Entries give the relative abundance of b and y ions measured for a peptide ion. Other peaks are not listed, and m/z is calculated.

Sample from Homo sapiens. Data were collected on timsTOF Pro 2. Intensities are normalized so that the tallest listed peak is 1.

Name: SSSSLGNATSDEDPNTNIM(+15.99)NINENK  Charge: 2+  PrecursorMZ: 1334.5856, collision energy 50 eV
731.368 0.42 (y(6))
805.369 0.69 (b(9))
892.401 0.51 (b(10))
1136.470 1.00 (b(12))
1206.578 0.73 (y(10))
1251.497 0.82 (b(13))

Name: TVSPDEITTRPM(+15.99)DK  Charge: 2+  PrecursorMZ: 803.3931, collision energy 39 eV
288.155 1.00 (b(3))
506.228 0.77 (y(4))
763.377 0.46 (y(6))
864.424 0.56 (y(7))
977.508 0.69 (y(8))
1221.578 0.53 (y(10))

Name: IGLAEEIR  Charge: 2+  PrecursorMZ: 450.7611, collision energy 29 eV
284.197 0.04 (b(3))
288.203 0.06 (y(2))
355.234 0.02 (b(4))
417.246 0.10 (y(3))
484.277 0.01 (b(5))
546.288 0.25 (y(4))
613.319 0.01 (b(6))
617.325 0.56 (y(5))
730.409 0.22 (y(6))
787.431 1.00 (y(7))

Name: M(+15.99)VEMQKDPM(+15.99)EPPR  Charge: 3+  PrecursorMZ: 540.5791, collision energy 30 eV
247.111 0.70 (b(2))
272.172 0.41 (y(2))
369.224 0.57 (y(3))
371.681 0.60 (y(6)++)
376.154 0.09 (b(3))
498.267 0.80 (y(4))
507.194 0.56 (b(4))
622.792 0.42 (y(10)++)
645.302 0.52 (y(5))
687.313 1.00 (y(11)++)
723.309 0.41 (b(12)++)
736.847 0.35 (y(12)++)
742.355 0.39 (y(6))
857.382 0.54 (y(7))
878.375 0.82 (b(7))
985.477 0.34 (y(8))
1244.576 0.37 (y(10))

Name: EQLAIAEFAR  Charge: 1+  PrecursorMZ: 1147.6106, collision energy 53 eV
371.193 0.20 (b(3))
393.224 0.66 (y(3))
442.230 0.73 (b(4))
522.267 1.00 (y(4))
1018.568 0.80 (y(9))